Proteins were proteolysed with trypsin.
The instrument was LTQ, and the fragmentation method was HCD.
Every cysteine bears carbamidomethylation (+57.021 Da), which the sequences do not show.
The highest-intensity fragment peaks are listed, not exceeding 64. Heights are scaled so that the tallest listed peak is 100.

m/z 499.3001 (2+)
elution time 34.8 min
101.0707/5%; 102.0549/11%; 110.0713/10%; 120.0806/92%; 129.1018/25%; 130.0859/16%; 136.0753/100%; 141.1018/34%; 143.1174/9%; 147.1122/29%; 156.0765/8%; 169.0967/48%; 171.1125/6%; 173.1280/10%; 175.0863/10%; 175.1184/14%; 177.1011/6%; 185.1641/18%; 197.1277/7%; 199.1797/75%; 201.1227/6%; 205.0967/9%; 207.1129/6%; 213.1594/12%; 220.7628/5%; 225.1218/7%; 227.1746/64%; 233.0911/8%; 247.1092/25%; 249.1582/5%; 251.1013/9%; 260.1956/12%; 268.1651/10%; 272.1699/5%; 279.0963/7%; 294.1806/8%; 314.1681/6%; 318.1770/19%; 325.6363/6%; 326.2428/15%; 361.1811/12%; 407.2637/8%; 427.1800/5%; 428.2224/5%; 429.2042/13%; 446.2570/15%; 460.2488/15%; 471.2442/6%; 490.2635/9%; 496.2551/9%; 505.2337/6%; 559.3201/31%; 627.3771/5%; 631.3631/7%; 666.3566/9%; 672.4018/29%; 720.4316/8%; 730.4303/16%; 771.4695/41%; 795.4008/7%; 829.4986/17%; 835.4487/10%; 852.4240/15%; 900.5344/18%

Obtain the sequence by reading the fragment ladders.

For the precursor at m/z 499.3001 in charge state 2+, the neutral mass is 996.586 Da.

The y series goes from the C-terminus, and its starting value is water plus a proton (19.018):
y1 147.1122: +128.0944 = K
y2 260.1956: +113.0834 = L/I
y 631.3631: +371.1675 = residues not identified by this step
y 730.4303: +99.0672 = V
y 829.4986: +99.0683 = V
y 900.5344: +71.0358 = A
From the final y ion to the full peptide (MH+): 97.06 = P

b series (read from the N-terminus; start 1.007, a proton):
b2 169.0967: +168.0894 = a gap that fits A + P (order open)
b3 268.1651: +99.0684 = V

Putting the steps together: PAVV<371.1675>LK. This is not a full sequence. L is written for L/I.

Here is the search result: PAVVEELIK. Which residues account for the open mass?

EEL accounts for the 371.1675 gap (calc. 371.169).
Total: 996.586 Da calculated, 996.586 Da from the precursor.

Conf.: very high
Assignments: 169.0967 -> b2 | 141.1018 -> a2 | 147.1122 -> y1 | 129.1018 -> y1-H2O | 900.5344 -> y8 | 829.4986 -> y7 | 730.4303 -> y6 | 130.0859 -> y1-NH3 | 260.1956 -> y2 | 102.0549 -> immonium E | 268.1651 -> b3 | 631.3631 -> y5